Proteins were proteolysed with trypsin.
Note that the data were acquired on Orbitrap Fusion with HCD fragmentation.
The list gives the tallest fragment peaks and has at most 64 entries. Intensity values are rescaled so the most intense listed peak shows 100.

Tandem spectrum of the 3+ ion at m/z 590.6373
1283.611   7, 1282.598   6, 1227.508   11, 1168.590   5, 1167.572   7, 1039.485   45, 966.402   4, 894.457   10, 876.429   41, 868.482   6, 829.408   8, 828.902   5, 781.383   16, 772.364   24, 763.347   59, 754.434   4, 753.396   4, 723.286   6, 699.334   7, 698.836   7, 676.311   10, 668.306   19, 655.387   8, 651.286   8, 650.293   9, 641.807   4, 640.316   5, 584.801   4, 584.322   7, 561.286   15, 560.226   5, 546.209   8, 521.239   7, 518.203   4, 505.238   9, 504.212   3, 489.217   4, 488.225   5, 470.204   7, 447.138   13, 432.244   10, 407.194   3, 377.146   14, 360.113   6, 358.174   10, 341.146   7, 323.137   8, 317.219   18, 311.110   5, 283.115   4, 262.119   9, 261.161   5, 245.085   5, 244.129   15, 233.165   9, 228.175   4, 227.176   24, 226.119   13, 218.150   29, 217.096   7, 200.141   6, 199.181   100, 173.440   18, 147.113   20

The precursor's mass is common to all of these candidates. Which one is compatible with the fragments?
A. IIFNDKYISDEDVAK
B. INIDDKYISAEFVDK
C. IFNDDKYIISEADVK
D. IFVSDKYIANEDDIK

A
The b and y ion matches total 17 for A, 2 for B, 5 for C and 3 for D.

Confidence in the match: 99%
Fragment assignments: y1 147.113; a2 199.181; y2-18 200.141; y2 218.150; b2 227.176; int(IF-28) 233.165; int(DK) 244.129; int(IF) 261.161; int(FN) 262.119; y3 317.219; int(FND) 377.146; int(DKY) 407.194; y4 432.244; int(FNDK) 505.238; y5 561.286; y11^2+ 641.807; y6 676.311; y12^2+ 698.836; y12^2+ iso1 699.334; y7 763.347; y13^2+ 772.364; y14^2+ 828.902; y14^2+ iso1 829.408; y8 876.429; b7 894.457; y9 1039.485; y10 1167.572; y11 1282.598; y11 iso1 1283.611